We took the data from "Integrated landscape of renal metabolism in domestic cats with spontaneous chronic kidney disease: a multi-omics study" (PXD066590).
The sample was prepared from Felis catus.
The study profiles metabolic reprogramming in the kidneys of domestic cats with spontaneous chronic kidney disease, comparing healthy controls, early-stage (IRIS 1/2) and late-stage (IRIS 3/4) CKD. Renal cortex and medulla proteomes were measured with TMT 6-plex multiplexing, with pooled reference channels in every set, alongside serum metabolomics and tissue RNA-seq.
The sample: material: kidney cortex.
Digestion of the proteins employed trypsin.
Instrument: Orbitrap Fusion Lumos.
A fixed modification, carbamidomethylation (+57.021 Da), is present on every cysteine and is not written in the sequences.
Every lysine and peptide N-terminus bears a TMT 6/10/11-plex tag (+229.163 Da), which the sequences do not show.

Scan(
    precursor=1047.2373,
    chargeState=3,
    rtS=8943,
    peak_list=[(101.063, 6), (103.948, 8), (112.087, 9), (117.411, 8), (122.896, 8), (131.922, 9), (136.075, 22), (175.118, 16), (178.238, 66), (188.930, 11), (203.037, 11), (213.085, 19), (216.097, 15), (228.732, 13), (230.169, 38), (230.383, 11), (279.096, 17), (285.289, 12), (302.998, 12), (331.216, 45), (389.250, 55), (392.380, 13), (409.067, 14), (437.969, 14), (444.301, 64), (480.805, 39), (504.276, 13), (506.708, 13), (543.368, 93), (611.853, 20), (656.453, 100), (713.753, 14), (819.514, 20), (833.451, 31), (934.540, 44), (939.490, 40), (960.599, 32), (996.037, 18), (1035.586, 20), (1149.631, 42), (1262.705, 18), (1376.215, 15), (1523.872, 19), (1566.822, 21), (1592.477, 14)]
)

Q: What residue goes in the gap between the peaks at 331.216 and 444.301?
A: They sit 113.085 apart, and that matches leucine or isoleucine (L/I) (residue mass 113.084).

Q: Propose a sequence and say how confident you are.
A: TIVLYDTNLPDVSAADFDKVDLTR, high

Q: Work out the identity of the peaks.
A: 175.118: y1, 389.250: y3, 504.276: y4, 960.599: y6, 480.805: y6(2+), 611.853: y8(2+), 1566.822: y12, 833.451: y13(2+), 939.490: y15(2+), 996.037: y16(2+), 331.216: b1, 444.301: b2, 543.368: b3, 656.453: b4, 819.514: b5, 934.540: b6, 1035.586: b7, 1149.631: b8, 1262.705: b9, 1376.215: b21(2+), 213.085: int(PD), 216.097: int(TN), 279.096: int(YD), 112.087: immonium R-NH3, 136.075: immonium Y, 230.169: whole tag

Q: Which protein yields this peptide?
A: Carbohydrate kinase PfkB domain-containing protein (KHK, A0ABI7XFM4), residues 154 to 177.

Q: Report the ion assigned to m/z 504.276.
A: The peak at m/z 504.276 belongs to y4, i.e. the last 4 residues (DLTR), charge 1+.

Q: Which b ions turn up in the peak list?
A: b1, b2, b3, b4, b5, b6, b7, b8, b9 and b21.